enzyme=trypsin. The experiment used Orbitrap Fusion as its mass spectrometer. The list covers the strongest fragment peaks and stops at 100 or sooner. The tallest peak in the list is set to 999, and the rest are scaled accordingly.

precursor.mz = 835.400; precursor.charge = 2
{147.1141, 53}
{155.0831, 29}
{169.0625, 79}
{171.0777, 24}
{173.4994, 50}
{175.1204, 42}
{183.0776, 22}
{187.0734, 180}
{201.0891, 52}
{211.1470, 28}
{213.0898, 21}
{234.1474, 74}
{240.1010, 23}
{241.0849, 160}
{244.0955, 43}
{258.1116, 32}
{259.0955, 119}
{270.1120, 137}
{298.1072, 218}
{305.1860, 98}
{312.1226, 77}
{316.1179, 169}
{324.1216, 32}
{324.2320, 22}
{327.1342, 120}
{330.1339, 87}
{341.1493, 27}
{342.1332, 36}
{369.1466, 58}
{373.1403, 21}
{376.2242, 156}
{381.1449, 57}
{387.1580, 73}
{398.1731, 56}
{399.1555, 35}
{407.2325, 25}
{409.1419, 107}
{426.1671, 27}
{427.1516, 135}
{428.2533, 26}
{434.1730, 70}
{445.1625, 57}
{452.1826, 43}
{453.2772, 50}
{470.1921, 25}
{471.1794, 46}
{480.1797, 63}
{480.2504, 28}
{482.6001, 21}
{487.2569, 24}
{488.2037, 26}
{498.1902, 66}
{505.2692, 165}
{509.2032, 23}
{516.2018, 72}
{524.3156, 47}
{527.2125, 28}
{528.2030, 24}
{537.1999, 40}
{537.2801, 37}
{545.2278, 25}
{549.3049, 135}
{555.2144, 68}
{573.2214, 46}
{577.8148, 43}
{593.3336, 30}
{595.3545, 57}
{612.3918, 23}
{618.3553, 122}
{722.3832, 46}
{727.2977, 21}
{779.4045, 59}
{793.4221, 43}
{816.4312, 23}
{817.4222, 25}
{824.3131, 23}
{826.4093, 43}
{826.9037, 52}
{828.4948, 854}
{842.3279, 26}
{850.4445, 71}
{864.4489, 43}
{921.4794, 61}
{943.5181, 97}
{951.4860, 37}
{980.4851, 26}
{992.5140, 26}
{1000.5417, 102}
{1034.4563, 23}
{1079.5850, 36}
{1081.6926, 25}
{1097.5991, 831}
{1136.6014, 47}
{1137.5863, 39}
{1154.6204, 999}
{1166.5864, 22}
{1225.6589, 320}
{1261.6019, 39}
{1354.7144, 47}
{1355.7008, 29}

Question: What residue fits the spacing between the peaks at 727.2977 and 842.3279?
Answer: For a gap of 115.0302, the match is aspartate (D), with residue mass 115.0269.

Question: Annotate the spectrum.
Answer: 147.1141 y_1, 155.0831 internal GP, 169.0625 b_2-18, 183.0776 internal EA-18, 187.0734 b_2, 201.0891 internal EA, 211.1470 internal PL, 213.0898 internal DP, 234.1474 y_2, 240.1010 internal EAG-18, 241.0849 internal EE-18, 258.1116 internal EAG, 259.0955 internal EE, 270.1120 internal PGD, 298.1072 b_3-18, 305.1860 y_3, 312.1226 internal EEA-18, 316.1179 b_3, 324.2320 internal PLL, 327.1342 internal GPGD, 330.1339 internal EEA, 376.2242 y_4, 387.1580 internal GEEA, 427.1516 b_4-18, 445.1625 b_4, 453.2772 internal PLLE, 480.2504 internal PGDPL, 487.2569 y_5-18, 488.2037 a_5, 498.1902 b_5-18, 505.2692 y_5, 516.2018 b_5, 524.3156 internal PLLEA, 545.2278 a_6, 549.3049 y_11^2+, 555.2144 b_6-18, 573.2214 b_6, 577.8148 y_12^2+, 593.3336 internal PGDPLL, 595.3545 internal PLLEAA, 618.3553 y_6, 727.2977 b_8, 824.3131 b_9-18, 826.4093 precursor-18^2+, 826.9037 precursor-17^2+, 828.4948 y_8, 842.3279 b_9, 943.5181 y_9, 1000.5417 y_10, 1034.4563 b_11-18, 1079.5850 y_11-18, 1097.5991 y_11, 1136.6014 y_12-18, 1137.5863 y_12-17, 1154.6204 y_12, 1225.6589 y_13, 1354.7144 y_14

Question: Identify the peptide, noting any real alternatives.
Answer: EGEEAGPGDPLLEAASK - high, 99%

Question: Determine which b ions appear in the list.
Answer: b2, b3, b4, b5, b6, b8 and b9.

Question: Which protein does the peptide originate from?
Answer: Hsp90 co-chaperone Cdc37 (CDC37, A0A8D0TK45), residues 355 to 371.

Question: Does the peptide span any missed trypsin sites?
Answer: Missed sites: 0.